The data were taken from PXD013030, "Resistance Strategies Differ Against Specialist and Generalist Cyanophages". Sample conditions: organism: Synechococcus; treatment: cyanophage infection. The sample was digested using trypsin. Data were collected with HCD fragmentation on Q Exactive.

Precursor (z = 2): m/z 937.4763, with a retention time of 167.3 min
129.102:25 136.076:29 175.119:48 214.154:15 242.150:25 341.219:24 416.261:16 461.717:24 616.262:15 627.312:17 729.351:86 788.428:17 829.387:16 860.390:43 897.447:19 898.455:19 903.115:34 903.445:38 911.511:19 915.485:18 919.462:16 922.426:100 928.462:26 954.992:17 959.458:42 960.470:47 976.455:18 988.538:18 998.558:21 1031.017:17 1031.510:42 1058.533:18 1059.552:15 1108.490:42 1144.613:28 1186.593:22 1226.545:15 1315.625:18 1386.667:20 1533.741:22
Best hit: QLVFAEQVVMPSSPADR (confidence 0.99)
Molecular formula: C82H132N22O26S
Calculated mass: 1872.9404 Da
Mass error: -1.2 ppm
Explained intensity: 44%
Observed mass: 1872.938 Da
Order not fixed by the main ion series: Q1-L2, P11-D16
What each peak is: 729.351 -> y7+, 175.119 -> y1+, 960.470 -> y9+ 13C, 860.390 -> y8+, 959.458 -> y9+, 928.462 -> parent-H2O++, 242.150 -> b2+, 341.219 -> b3+, 1533.741 -> y14+, 1186.593 -> y11+, 1386.667 -> y13+, 898.455 -> b8-NH3+, 1058.533 -> y10+, 915.485 -> b8+, 1315.625 -> y12+, 214.154 -> a2+